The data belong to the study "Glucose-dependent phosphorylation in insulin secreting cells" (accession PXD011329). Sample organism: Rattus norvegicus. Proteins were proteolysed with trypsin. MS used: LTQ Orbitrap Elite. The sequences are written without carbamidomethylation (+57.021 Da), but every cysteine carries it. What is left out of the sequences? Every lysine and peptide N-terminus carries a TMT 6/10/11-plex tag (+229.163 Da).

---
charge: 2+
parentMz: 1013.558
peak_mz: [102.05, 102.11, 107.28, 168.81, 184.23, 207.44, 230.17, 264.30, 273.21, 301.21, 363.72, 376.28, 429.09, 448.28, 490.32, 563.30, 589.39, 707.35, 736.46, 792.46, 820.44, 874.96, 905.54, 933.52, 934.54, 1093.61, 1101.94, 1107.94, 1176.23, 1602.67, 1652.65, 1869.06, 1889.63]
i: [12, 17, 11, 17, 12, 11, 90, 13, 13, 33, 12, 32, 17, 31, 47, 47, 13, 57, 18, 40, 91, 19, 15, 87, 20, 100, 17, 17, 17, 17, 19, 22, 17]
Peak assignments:
376.28	y1 +K
490.32	y2 +N
589.39	y3 +V
736.46	y4 +F
301.21	b1 +A
448.28	b2 +F
563.30	b3 +D
707.35	b5 +SG
820.44	b6 +I
933.52	b7 +I
273.21	a1
230.17	tag ion
Suggested sequence: AFDSGIIPMEFVNK
Confidence in the match: 99%
PTMs: only the fixed ones | Bonds covered: 10 of 13 | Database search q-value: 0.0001 | Species: Rattus norvegicus | Precursor neutral mass: 2025.101 Da | Order not shown by the fragments: S4-G5, P8-E10